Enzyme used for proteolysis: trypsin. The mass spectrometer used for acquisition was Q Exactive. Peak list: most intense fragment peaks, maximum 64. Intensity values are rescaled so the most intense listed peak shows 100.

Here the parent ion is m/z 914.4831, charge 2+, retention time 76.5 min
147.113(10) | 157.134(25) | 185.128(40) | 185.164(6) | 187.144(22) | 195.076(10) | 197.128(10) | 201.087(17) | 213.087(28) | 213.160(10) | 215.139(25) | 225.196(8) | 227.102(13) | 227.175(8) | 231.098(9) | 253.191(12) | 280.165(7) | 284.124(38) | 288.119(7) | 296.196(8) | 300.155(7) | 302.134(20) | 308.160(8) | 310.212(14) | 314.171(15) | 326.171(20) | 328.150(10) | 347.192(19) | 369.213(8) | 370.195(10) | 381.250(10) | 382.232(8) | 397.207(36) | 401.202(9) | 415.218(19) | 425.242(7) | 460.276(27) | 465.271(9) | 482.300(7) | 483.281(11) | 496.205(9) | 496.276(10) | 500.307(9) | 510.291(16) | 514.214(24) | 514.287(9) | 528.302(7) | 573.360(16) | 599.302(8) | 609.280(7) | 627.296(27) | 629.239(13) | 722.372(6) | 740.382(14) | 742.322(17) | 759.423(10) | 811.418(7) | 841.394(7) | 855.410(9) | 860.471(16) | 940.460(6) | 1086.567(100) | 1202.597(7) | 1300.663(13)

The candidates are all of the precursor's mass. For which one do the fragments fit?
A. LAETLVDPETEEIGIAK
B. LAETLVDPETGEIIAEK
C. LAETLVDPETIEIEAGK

B, LAETLVDPETGEIIAEK.

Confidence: 0.99
Assigned peaks:
y1	147.113
a2	157.134
b2	185.128
int. AET-H2O	284.124
int. ETG	288.119
int. GEI	300.155
int. AET	302.134
b3	314.171
int. PET	328.150
y3	347.192
b4-H2O	397.207
int. TGEI	401.202
b4	415.218
int. LVDP	425.242
y4	460.276
a5	500.307
b5-H2O	510.291
int. PETGE	514.214
b5	528.302
y5	573.360
int. PETGEI	627.296
y7	759.423
y8	860.471
y10	1086.567
y12	1300.663